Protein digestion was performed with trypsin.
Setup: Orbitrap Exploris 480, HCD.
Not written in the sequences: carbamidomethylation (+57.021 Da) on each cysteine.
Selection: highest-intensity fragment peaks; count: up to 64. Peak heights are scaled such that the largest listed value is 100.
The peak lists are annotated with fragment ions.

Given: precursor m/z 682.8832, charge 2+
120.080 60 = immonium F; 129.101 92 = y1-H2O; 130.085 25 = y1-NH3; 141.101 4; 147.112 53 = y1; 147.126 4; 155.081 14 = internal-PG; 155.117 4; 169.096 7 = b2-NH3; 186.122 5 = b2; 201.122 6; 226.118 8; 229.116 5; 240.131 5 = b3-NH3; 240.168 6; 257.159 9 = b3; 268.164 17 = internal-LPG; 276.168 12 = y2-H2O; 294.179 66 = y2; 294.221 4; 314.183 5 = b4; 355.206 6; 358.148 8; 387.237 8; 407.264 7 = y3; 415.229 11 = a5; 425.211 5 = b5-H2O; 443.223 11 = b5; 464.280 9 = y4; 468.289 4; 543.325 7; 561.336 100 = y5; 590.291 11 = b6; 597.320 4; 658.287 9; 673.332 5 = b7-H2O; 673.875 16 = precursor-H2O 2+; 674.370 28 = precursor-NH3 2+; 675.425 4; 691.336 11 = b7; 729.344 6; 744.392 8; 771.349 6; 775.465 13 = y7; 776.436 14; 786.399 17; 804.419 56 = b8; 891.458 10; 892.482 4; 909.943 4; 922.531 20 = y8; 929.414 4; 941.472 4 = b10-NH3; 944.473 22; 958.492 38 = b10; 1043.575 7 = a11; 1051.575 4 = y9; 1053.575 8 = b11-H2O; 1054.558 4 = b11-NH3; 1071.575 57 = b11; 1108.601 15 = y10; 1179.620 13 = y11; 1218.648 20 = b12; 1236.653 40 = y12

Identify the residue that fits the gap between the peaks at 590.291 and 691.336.
The gap equals 101.045 and corresponds to threonine (T), which has a residue mass of 101.048.

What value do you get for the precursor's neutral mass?
Computed: 1363.752 Da. Method: (m/z − 1.00728) × 2.

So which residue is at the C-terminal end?
K (lysine).

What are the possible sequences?
KGAGEFTLPGLFK (high, 99%)

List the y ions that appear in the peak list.
y1, y2, y3, y4, y5, y7, y8, y9, y10, y11 and y12.